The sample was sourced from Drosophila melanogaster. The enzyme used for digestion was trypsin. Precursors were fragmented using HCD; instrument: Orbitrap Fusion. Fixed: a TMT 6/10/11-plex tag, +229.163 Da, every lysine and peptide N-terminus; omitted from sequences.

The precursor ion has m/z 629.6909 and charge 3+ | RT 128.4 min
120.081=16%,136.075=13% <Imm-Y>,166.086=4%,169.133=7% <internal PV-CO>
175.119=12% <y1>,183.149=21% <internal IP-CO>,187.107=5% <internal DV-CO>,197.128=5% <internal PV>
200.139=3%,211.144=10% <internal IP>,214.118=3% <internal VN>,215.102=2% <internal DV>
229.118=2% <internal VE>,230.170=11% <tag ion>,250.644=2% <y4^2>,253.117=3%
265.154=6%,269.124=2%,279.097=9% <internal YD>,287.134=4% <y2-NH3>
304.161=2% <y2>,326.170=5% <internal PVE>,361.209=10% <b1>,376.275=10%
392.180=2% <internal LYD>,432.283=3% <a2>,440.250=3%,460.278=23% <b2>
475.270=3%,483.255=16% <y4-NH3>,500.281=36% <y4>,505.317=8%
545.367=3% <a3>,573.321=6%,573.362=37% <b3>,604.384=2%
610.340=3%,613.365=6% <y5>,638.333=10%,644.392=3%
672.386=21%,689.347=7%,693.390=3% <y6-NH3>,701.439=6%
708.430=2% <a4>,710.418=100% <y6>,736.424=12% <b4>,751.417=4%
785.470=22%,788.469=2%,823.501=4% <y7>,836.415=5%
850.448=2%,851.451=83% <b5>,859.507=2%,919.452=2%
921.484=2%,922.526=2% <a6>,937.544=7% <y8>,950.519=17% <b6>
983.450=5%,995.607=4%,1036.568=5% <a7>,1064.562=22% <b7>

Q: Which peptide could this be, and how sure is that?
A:
1. MVLYDVNIPIPVER (0.99)

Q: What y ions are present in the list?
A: y1, y2, y4, y5, y6, y7 and y8.

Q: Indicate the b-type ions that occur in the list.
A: b1, b2, b3, b4, b5, b6 and b7.

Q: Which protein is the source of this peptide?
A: DENN domain-containing protein Crag (Crag, Q9W3D3), residues 335 to 348.

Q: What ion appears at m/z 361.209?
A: It is b1 at m/z 361.209: the first residue (M), charge 1+.